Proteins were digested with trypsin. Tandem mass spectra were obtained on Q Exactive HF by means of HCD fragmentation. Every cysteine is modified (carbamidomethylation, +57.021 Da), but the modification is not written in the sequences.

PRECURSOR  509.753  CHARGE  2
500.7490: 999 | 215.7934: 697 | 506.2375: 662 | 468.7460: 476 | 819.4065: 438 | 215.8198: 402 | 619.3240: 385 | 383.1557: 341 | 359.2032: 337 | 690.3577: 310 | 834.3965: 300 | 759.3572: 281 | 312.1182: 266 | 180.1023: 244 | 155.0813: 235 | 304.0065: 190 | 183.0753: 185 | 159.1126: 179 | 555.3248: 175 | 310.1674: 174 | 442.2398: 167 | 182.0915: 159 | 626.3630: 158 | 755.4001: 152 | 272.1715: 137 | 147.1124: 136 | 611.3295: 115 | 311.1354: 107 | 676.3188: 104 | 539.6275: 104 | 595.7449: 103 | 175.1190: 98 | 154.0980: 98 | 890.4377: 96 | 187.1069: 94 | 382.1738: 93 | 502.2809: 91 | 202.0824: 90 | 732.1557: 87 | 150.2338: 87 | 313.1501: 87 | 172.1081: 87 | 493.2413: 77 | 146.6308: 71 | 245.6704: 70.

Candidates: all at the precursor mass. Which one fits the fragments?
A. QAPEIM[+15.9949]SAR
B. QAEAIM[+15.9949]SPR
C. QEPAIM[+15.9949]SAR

B, that is, QAEAIM[+15.9949]SPR.

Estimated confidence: 99%
Peaks accounted for: 172.1081 (a2), 175.1190 (y1), 182.0915 (b2-H2O), 183.0753 (b2-NH3), 272.1715 (y2), 310.1674 (y5^2+), 311.1354 (b3-H2O), 312.1182 (b3-NH3), 359.2032 (y3), 382.1738 (b4-H2O), 383.1557 (b4-NH3), 442.2398 (y4-CH4SO), 500.7490 (parent-H2O^2+), 506.2375 (y4), 555.3248 (y5-CH4SO), 619.3240 (y5), 626.3630 (y6-CH4SO), 690.3577 (y6), 755.4001 (y7-CH4SO), 819.4065 (y7), 890.4377 (y8)